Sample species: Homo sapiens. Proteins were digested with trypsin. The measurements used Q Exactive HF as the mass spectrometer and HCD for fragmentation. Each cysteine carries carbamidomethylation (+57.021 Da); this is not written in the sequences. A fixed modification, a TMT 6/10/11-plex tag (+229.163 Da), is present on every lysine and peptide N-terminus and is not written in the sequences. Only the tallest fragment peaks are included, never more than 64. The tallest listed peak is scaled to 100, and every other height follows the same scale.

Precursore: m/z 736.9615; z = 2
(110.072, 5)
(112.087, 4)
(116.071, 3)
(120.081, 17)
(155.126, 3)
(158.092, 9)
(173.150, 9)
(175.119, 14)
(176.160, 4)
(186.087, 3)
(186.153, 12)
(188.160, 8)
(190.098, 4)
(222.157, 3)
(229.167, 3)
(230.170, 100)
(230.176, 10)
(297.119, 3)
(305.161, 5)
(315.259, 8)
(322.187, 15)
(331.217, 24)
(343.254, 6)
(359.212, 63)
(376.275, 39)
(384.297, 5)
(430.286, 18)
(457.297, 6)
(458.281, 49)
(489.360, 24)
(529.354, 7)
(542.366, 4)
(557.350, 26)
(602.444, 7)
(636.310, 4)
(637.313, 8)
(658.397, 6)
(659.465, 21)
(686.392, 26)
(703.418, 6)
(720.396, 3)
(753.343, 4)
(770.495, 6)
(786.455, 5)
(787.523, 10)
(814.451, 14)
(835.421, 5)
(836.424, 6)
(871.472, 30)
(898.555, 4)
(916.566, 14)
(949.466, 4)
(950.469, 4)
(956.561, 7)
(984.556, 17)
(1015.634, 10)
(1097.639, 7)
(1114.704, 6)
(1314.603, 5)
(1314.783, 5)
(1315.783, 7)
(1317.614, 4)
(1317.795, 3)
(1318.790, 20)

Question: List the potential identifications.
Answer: EVVEQGLLK
Conf.: 99%

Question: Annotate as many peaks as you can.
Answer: 158.092 QG-CO internal, 186.087 QG internal, 230.170 tag ion, 331.217 a_1, 359.212 b_1, 376.275 y_1, 430.286 a_2, 458.281 b_2, 489.360 y_2, 529.354 a_3, 557.350 b_3, 602.444 y_3, 658.397 a_4, 659.465 y_4, 686.392 b_4, 770.495 y_5-NH3, 786.455 a_5, 787.523 y_5, 814.451 b_5, 871.472 b_6, 898.555 y_6-H2O, 916.566 y_6, 956.561 a_7, 984.556 b_7, 1015.634 y_7, 1097.639 b_8, 1114.704 y_8

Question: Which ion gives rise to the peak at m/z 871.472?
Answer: The peak at m/z 871.472 belongs to b_6, i.e. the first 6 residues (EVVEQG), charge 1+.

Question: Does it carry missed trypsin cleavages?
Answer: Zero missed sites.